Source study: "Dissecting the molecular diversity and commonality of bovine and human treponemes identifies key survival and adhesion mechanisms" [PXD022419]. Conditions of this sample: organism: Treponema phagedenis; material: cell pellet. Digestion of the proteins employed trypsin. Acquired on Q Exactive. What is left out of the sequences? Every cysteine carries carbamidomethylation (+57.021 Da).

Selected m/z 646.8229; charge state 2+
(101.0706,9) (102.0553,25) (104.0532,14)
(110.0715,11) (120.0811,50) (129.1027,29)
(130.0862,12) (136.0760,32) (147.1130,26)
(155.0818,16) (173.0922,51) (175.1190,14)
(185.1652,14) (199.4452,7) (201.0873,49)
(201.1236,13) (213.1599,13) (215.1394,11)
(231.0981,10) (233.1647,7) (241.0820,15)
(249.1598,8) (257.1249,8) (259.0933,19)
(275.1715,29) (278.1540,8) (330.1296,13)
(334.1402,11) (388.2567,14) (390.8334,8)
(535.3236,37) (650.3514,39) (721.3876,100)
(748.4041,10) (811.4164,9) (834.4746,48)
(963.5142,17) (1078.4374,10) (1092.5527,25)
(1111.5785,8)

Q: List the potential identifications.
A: AEEEIADFLGAK [99%]

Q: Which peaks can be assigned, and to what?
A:
147.1130: y1
275.1715: y3
388.2567: y4
535.3236: y5
650.3514: y6
721.3876: y7
834.4746: y8
963.5142: y9
1092.5527: y10
201.0873: b2
330.1296: b3
129.1027: y1-H2O
130.0862: y1-NH3
201.1236: y2-NH3
173.0922: a2
231.0981: int EE-CO
241.0820: int EE-H2O
259.0933: int EE
334.1402: int ADF
102.0553: Imm-E
120.0811: Imm-F

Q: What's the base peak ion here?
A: It is y7 at m/z 721.3876: the last 7 residues (ADFLGAK), charge 1+.